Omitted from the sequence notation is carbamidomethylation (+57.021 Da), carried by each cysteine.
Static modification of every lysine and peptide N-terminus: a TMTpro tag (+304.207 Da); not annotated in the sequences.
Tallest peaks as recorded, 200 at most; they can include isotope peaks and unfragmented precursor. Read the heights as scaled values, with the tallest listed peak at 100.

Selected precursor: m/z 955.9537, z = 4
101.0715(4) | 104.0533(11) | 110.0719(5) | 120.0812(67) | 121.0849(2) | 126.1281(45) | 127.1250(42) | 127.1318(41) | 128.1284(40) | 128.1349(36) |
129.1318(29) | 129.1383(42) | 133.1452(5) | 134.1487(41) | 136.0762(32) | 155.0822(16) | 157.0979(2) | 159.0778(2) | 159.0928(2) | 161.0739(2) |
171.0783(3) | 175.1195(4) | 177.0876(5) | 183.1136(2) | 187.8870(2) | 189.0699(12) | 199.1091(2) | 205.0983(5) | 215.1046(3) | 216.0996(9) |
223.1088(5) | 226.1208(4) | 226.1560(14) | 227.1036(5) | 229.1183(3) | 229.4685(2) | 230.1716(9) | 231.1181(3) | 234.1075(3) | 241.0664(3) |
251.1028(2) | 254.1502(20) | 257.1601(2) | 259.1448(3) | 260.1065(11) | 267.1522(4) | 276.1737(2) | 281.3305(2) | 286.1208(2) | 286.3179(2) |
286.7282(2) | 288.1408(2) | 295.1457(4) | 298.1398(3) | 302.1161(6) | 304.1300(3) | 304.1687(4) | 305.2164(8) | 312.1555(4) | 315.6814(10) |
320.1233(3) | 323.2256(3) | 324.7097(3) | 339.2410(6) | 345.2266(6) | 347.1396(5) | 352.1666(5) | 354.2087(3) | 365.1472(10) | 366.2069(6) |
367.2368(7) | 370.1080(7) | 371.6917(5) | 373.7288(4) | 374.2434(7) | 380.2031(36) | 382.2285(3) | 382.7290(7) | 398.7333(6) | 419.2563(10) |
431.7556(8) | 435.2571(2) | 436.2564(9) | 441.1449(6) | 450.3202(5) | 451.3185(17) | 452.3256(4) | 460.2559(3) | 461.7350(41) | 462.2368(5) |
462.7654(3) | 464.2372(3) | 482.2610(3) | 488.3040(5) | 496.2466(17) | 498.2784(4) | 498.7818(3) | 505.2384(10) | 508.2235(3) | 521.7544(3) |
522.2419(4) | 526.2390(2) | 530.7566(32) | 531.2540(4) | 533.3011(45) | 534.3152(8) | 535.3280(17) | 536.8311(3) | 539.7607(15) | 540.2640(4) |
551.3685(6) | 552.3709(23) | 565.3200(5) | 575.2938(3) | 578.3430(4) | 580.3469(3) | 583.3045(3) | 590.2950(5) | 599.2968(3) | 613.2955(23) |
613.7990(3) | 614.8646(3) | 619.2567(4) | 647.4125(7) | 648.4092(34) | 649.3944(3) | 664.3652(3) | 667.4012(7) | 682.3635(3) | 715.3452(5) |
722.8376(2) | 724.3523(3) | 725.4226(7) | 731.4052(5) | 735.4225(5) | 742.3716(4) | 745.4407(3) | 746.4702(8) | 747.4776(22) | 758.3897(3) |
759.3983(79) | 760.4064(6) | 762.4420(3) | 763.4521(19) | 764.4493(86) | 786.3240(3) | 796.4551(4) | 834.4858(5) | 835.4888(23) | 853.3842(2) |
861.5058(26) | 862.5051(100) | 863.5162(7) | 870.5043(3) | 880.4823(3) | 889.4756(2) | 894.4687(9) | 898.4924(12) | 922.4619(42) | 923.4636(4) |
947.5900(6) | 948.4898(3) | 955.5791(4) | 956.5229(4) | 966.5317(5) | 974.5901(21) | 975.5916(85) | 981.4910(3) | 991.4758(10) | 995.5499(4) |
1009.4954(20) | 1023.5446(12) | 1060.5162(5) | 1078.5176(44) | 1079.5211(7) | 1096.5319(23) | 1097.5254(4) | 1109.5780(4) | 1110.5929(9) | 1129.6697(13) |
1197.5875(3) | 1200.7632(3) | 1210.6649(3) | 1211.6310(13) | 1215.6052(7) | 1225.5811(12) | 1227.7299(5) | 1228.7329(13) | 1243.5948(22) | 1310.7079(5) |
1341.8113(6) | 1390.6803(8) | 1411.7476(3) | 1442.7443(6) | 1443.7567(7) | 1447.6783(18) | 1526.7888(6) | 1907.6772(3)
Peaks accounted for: 104.0533 immonium M | 120.0812 immonium F | 121.0849 immonium F isotope | 126.1281 reporter ion | 127.1250 reporter ion | 127.1318 reporter ion | 128.1284 reporter ion | 128.1349 reporter ion | 129.1318 reporter ion | 129.1383 reporter ion | 133.1452 reporter ion | 134.1487 reporter ion | 136.0762 immonium Y | 216.0996 internal GAS | 304.1687 internal FGV | 305.2164 cleaved tag | 347.1396 internal AM[+15.9949]GA | 352.1666 internal FFG | 419.2563 b1 | 451.3185 y1 | 452.3256 y1 isotope | 533.3011 b2 | 731.4052 a4 | 742.3716 b4-NH3 | 759.3983 b4 | 760.4064 b4 isotope | 894.4687 a5 | 922.4619 b5 | 923.4636 b5 isotope | 991.4758 b6-H2O | 1009.4954 b6 | 1078.5176 b7-H2O | 1079.5211 b7-H2O isotope | 1096.5319 b7 | 1215.6052 a8 | 1225.5811 b8-H2O | 1243.5948 b8 | 1390.6803 b9 | 1447.6783 b10
Interpretation: NNPEYSSFFGVM[+15.9949]GASSTMVFSAM[+15.9949]GAAYGTAK
Certainty: less likely
Alternatives: NNPEYSSFFGVMGASSTM[+15.9949]VFSAM[+15.9949]GAAYGTAK [less likely]; NNPEYSSFFGVM[+15.9949]GASSTM[+15.9949]VFSAMGAAYGTAK [less likely]
Protein: V-type proton ATPase proteolipid subunit (Atp6v0c, Q3UK60)
Protein positions: 6-36
Taxon: Mus musculus

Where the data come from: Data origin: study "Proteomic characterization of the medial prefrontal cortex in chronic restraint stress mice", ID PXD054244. The sample under study is from Mus musculus. Sample conditions: material: medial prefrontal cortex. Protease used: trypsin. Spectra were acquired on Orbitrap Fusion Lumos.